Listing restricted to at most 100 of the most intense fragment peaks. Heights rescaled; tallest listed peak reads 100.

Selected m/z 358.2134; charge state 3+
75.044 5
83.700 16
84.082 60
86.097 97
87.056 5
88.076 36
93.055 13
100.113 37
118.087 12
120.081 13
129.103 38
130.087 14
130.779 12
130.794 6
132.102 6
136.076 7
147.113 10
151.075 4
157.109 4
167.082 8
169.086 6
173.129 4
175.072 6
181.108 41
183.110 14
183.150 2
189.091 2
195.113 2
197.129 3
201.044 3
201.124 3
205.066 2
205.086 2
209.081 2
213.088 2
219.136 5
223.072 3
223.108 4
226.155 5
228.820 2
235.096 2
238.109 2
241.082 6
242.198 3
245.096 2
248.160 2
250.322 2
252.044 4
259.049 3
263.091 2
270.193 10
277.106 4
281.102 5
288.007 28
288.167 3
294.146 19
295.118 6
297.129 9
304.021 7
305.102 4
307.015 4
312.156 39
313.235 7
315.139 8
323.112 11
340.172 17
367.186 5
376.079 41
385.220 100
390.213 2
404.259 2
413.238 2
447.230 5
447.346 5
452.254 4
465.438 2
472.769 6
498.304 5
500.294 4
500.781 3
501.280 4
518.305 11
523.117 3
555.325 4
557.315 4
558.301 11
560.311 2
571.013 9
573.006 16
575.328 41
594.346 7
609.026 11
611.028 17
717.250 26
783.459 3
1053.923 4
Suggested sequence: RLDLGNRTK
Estimated probability: 99%
Calculated monoisotopic mass: 1071.6149 Da
Precursor error: +3.2 ppm
Intensity explained: 40%
Bonds covered: 7 of 8
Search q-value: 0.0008
From protein: Polyphosphoinositide phosphatase (FIG4, Q92562)
Residues: 69-77
Taxon: Homo sapiens
Precursor neutral mass: 1071.618 Da
Order not shown by the fragments: R1-L2
Labelled peaks: 84.082 [imm K-NH3], 86.097 [imm L/I], 87.056 [imm N], 129.103 [y1-H2O], 130.087 [y1-NH3], 147.113 [y1], 242.198 [a2], 248.160 [y2], 270.193 [b2], 288.167 [y5²⁺], 385.220 [b3], 404.259 [y3], 413.238 [b7²⁺], 498.304 [b4], 500.294 [y4-H2O], 501.280 [y4-NH3], 518.305 [y4], 555.325 [b5], 557.315 [y5-H2O], 558.301 [y5-NH3], 575.328 [y5]

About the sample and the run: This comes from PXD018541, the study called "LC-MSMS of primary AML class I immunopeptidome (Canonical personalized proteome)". Source organism: Homo sapiens. Conditions of this sample: material: leukemic blasts; clinical group: acute myeloid leukemia; extract: MHC class I peptides. Measurement was carried out with no protease digestion. Tandem mass spectra were obtained on Q Exactive HF.